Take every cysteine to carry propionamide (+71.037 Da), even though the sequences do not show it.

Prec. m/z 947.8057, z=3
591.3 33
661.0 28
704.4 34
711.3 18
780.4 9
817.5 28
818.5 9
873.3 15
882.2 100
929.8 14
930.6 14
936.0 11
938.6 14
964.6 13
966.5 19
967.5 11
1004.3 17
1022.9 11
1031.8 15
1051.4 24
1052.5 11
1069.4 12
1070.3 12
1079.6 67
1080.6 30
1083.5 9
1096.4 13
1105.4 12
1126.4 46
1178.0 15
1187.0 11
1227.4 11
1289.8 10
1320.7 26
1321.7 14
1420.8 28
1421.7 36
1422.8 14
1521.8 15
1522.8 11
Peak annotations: {"y5": 591.3, "y6 +I": 704.4, "y7 +I": 817.5, "y8 +F": 964.6, "y9 +S": 1051.4, "y12 +PTA": 1320.7, "y12²⁺": 661.0, "y13 +T": 1421.7, "y13²⁺": 711.3, "y16²⁺ +PLM": 882.2, "y17²⁺ +L": 938.6, "y19²⁺ +GE": 1031.8, "y21²⁺ +YF": 1187.0, "b6": 780.4, "b8 +GE": 966.5, "b9 +L": 1079.6, "b11 +PL": 1289.8, "b12 +M": 1420.8, "b13 +T": 1521.8, "b20²⁺": 1126.4, "y22-H2O²⁺": 1227.4, "b17-H2O²⁺": 930.6, "b18-H2O²⁺": 1004.3, "y7 iso1": 818.5, "b8 iso1": 967.5, "y9 iso1": 1052.5, "b9 iso1": 1080.6, "y12 iso1": 1321.7, "y13 iso1": 1422.8, "b13 iso1": 1522.8}
Best hit: IQEVYFGELPLMTPTASFIIN[Deamidated]GDER - 90%
Mass error: +0.4 ppm; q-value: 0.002; Observed mass: 2840.395 Da; Order taken from the database: I1-V4, Y5-F6, G7-E8, P10-L11, P14-A16, N21-R25

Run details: The sample: run type: fraction series; organism: Methanosaeta and Candidatus Velamenicoccus archaeovorus (enrichment culture); material: cells; medium: methanogenic medium with limonene as carbon source; extract: 10 000 S pellet (10kS cells); fraction: gel slice 02. Enzyme: trypsin. Fragmentation by CID; spectra measured on LTQ Orbitrap Velos. MS2 resolution: low (0.5 m/z tolerance).